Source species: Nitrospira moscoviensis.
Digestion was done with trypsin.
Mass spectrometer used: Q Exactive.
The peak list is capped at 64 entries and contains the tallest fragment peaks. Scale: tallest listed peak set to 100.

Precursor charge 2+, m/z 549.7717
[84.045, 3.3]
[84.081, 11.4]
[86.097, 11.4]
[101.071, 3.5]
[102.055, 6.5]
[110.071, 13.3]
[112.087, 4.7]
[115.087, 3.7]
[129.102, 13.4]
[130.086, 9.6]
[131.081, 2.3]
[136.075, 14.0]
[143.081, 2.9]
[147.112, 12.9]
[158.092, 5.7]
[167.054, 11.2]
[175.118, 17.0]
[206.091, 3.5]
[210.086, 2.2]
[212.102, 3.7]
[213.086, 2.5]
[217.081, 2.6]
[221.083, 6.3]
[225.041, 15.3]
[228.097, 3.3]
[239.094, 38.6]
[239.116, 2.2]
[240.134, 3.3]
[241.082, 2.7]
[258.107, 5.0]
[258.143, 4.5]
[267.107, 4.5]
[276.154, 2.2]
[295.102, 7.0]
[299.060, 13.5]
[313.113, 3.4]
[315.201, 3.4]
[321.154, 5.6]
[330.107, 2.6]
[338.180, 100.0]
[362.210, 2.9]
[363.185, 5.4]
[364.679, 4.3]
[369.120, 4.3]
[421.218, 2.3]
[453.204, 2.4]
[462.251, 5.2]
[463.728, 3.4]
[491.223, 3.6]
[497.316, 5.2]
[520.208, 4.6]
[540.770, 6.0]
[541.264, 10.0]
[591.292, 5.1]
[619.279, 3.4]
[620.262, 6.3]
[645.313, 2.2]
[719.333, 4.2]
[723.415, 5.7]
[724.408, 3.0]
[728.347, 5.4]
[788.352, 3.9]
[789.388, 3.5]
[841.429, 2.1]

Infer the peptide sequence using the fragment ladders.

The neutral mass of the precursor (m/z 549.7717, 2+) is 1097.529 Da.

For the y series, read from the C-terminus and start from water plus a proton (19.018):
y1 147.112: +128.094 = K
y2 276.154: +129.042 = E
y3 363.185: +87.031 = S
y4 462.251: +99.066 = V
y5 591.292: +129.041 = E
y6 728.347: +137.055 = H
y7 841.429: +113.082 = L/I
Intact peptide (MH+) less the final y ion: 257.11 = possibly A + W, or E + Q (order not shown)

Combined: {257.11}LHEVSEK. These steps give only the mass of each gap. Read L as L or I.

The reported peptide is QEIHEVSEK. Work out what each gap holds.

257.11 Da is QE, whose residues add up to 257.101.
Total: 1097.535 Da calculated, 1097.529 Da from the precursor.

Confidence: 99%
Ion assignments: {"y1-H2O": 129.10, "H immonium": 110.07, "y1": 147.11, "L/I immonium": 86.10, "K-NH3 immonium": 84.08, "p-NH3++": 541.26, "y1-NH3": 130.09, "E immonium": 102.06, "b5-NH3": 620.26, "p-H2O++": 540.77, "y6": 728.35, "y3": 363.19, "y4": 462.25, "y5": 591.29, "b2": 258.11, "y2-H2O": 258.14, "y6++": 364.68, "b6-NH3": 719.33, "b4-NH3": 491.22, "a1": 101.07, "b5-H2O": 619.28, "E-H2O immonium": 84.05, "b2-NH3": 241.08, "internal-HEVS": 453.20, "y7++": 421.22, "y2": 276.15, "y7": 841.43}